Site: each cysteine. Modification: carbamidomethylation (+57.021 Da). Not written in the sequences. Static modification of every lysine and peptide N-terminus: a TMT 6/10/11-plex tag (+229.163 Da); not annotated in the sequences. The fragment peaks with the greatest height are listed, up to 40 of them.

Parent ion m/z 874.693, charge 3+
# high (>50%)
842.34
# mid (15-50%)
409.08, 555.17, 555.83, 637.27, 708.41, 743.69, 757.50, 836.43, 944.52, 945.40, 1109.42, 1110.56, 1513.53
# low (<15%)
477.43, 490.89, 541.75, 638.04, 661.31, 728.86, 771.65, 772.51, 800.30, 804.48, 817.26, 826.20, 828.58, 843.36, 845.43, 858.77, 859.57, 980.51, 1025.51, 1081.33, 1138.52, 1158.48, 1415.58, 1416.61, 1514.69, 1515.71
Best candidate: SYHEAYEPDYGGGYS[Phospho]PSYDR (high)
Modified residues: phosphorylation on S15
Formula: C111[13C]4H154N26[15N]O42P
Calculated monoisotopic mass: 2621.0587 Da
Ion assignments: 409.08 [b5 2+], 490.89 [b6 2+], 555.17 [b7 2+], 637.27 [y5], 661.31 [b9 2+], 708.41 [y13-H3PO4 2+], 757.50 [y13 2+], 771.65 [b11 2+], 804.48 [y6], 817.26 [b5], 828.58 [b13 2+], 842.34 [parent-H3PO4 3+], 944.52 [b15-H3PO4 2+], 980.51 [b6], 1081.33 [y9], 1109.42 [b7], 1110.56 [b7 iso1], 1138.52 [y10], 1415.58 [y13-H3PO4], 1513.53 [y13], 1514.69 [y13 iso1]

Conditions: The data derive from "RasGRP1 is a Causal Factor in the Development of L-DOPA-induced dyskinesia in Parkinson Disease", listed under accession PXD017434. Species sampled: Mus musculus. Sample details: material: striatum; treatment: L-DOPA; extract: phosphopeptide enrichment (Fe-NTA). The digestion used trypsin. Run on Orbitrap Fusion, fragmented with CID. Low-resolution MS/MS; allow 0.5 m/z on fragment masses.